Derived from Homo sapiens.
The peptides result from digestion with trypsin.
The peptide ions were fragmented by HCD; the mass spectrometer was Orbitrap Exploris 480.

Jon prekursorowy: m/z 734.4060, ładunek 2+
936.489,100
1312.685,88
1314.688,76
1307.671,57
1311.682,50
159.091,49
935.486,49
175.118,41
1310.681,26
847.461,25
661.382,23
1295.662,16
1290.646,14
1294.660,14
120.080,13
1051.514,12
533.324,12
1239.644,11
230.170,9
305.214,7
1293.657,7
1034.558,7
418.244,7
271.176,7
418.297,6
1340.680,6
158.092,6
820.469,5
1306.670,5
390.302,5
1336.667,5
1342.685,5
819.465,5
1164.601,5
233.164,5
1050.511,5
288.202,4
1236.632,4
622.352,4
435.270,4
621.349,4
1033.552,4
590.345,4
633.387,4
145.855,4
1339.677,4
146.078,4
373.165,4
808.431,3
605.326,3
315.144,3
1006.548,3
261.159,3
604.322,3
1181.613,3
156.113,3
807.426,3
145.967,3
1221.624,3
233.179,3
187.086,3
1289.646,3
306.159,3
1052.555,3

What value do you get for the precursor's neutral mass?
With 1.00728 as the proton mass, (m/z − 1.00728) × 2 = 1466.797 Da.

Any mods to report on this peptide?
Yes, report a TMTpro tag on the N-terminus.

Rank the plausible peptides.
  (+304.21)-LDGAWWFLR [99%]

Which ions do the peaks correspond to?
175.12	y1 +R
288.20	y2 +L
435.27	y3 +F
621.35	y4 +W
807.43	y5 +W
935.49	y7 +GA
1050.51	y8 +D
418.30	b1 +(+304.21)-L
533.32	b2 +D
590.35	b3 +G
661.38	b4 +A
847.46	b5 +W
158.09	y1-NH3
271.18	y2-NH3
418.24	y3-NH3
604.32	y4-NH3
390.30	a1
633.39	a4
819.47	a5
315.14	int GAW
120.08	immonium F
159.09	immonium W
305.21	cleaved tag

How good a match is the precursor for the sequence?
Computed m/z 734.4070, giving -1.4 ppm error.

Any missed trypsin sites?
No.